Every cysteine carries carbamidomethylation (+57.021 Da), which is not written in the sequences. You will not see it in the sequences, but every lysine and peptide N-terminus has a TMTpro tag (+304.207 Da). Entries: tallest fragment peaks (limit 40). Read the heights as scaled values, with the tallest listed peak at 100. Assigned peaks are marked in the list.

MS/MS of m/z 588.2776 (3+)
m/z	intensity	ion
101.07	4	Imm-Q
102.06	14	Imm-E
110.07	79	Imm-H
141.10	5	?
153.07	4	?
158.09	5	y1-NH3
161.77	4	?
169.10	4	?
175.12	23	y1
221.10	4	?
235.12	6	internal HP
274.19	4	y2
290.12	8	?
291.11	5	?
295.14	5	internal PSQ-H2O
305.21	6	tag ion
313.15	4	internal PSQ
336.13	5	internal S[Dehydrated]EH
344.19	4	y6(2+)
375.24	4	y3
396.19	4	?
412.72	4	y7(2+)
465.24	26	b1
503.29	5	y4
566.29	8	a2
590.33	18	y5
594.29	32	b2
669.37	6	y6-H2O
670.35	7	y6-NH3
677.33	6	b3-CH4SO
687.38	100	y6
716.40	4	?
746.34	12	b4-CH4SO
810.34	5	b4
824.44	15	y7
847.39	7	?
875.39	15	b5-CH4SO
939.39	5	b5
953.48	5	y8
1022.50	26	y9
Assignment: CEM[Oxidation]S[Dehydrated]EHPSQTVR, probability 90%
Modified residues: oxidation on M3 and dehydration on S4 | Elemental formula: C65[13C]7H116N20[15N]2O25S2 | Monoisotopic mass: 1761.8099 Da | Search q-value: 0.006 | Source protein: Leucine-rich repeat flightless-interacting protein 1 (LRRFIP1, Q32MZ4) | Organism: Homo sapiens

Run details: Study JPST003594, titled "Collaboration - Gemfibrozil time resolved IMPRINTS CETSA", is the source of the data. Organism: Homo sapiens. Recorded for this sample: strain: PC3; fraction: 17. The peptides result from digestion with trypsin. Acquired on Q Exactive with HCD.